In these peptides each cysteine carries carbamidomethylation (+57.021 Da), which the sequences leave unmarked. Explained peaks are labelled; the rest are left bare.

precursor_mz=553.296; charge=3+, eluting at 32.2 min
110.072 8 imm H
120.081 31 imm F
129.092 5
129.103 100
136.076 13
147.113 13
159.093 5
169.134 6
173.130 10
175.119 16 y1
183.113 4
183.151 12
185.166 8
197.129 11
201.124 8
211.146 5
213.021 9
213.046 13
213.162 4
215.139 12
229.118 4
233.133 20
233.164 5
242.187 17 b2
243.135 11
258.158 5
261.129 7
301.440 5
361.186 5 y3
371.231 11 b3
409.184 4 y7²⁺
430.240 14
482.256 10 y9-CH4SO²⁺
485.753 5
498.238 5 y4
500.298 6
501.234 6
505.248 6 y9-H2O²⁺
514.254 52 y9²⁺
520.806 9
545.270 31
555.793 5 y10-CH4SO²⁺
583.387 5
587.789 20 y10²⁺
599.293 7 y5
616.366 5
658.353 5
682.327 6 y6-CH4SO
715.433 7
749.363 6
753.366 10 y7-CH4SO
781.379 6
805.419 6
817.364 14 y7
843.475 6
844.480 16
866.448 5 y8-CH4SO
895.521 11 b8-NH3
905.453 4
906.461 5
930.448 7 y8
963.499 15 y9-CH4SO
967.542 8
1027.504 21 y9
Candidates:
1) LKEIFPIAM[+15.9949]THADR [99%]
Modifications: oxidation on M9
Formula: C74H120N20O21S
Theoretical neutral mass: 1656.8658 Da
Share of listed intensity explained: 39%

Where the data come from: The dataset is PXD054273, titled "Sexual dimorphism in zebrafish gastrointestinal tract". Species sampled: Danio rerio. The sample: material: gastrointestinal tract. The digesting enzyme was trypsin. The peptide ions were fragmented by HCD; the mass spectrometer was Q Exactive HF.